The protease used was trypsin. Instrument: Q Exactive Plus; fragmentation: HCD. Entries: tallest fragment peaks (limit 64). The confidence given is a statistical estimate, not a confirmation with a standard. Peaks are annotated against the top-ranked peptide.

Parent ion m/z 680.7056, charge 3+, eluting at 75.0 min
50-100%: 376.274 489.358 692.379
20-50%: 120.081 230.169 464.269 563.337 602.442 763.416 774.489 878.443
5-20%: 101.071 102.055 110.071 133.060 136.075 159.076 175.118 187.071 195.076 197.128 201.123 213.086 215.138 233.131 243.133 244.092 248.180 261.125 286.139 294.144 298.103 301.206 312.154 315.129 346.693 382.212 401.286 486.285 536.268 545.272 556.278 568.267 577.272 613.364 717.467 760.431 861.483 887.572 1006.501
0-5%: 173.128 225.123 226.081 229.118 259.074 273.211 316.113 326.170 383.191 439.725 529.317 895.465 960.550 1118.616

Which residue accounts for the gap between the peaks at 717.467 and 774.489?
The spacing of 57.022 matches glycine (G), whose residue mass is 57.021.

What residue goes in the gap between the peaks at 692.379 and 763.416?
The match is alanine (A): gap 71.037, residue mass 71.037.

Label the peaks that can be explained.
376.274,y1 +K[TMT6plex]
489.358,y2 +I
602.442,y3 +L
717.467,y4 +D
774.489,y5 +G
887.572,y6 +L
301.206,b1 +[TMT6plex]-A
464.269,b2 +Y
563.337,b3 +V
692.379,b4 +E
763.416,b5 +A
878.443,b6 +N[Deamidated]
1006.501,b7 +Q
273.211,a1
159.076,internal AN[Deamidated]-CO
187.071,internal AN[Deamidated]
201.123,internal VE-CO
229.118,internal VE
233.131,internal M[Oxidation]L-CO
244.092,internal N[Deamidated]Q
261.125,internal M[Oxidation]L
286.139,internal LGD
298.103,internal EAN[Deamidated]-H2O
315.129,internal AN[Deamidated]Q
316.113,internal EAN[Deamidated]
101.071,Imm-Q
102.055,Imm-E
136.075,Imm-Y
230.169,cleaved tag

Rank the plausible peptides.
[TMT6plex]-AYVEAN[Deamidated]QM[Oxidation]LGDLIK[TMT6plex], 99%

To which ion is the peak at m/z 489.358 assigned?
That's y2 at m/z 489.358, in other words the last 2 residues (IK), charge 1+.